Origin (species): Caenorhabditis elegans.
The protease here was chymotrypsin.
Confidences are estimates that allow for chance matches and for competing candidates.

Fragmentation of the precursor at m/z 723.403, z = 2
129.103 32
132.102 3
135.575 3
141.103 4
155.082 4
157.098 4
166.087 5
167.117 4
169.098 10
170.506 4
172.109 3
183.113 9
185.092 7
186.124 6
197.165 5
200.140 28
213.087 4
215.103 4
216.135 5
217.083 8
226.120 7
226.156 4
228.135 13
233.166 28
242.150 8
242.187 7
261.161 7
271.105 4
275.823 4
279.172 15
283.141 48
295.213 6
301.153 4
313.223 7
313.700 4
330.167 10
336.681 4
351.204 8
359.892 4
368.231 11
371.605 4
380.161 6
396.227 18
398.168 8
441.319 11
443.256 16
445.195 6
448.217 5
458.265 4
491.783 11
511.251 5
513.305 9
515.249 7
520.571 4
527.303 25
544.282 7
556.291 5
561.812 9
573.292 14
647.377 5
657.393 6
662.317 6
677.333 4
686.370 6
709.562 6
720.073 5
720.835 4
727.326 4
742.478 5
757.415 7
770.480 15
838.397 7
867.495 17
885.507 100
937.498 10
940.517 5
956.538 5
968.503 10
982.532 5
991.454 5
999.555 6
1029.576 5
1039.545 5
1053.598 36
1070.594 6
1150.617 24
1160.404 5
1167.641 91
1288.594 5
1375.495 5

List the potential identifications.
KAIKSELDPANIF
Estimated probability: 99%

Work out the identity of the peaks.
166.087 → y(1)
279.172 → y(2)
200.140 → b(2)
313.223 → b(3)
441.319 → b(4)
657.393 → b(6)
770.480 → b(7)
885.507 → b(8)
443.256 → b(8)^2
491.783 → b(9)^2
1053.598 → b(10)
527.303 → b(10)^2
1167.641 → b(11)
261.161 → y(2)-H2O
544.282 → y(5)-NH3
183.113 → b(2)-NH3
295.213 → b(3)-H2O
867.495 → b(8)-H2O
1150.617 → b(11)-NH3
141.103 → int(PA-CO)
169.098 → int(PA)
185.092 → int(DP-CO)
213.087 → int(DP)
216.135 → int(KS)
217.083 → int(SE)
228.135 → int(NI)
242.187 → int(IK)
283.141 → int(PAN)
330.167 → int(SEL)
396.227 → int(PANI)
398.168 → int(DPAN)
445.195 → int(SELD)
458.265 → int(IKSE)

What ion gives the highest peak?
The peak at m/z 885.507 is the ion b(8), which here means the first 8 residues (KAIKSELD), charge 1+.

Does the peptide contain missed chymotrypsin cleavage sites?
1 (after L7).

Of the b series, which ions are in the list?
b2, b3, b4, b6, b7, b8, b9, b10 and b11.

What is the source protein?
Alkyldihydroxyacetonephosphate synthase (ads-1, O45218), residues 569 to 581.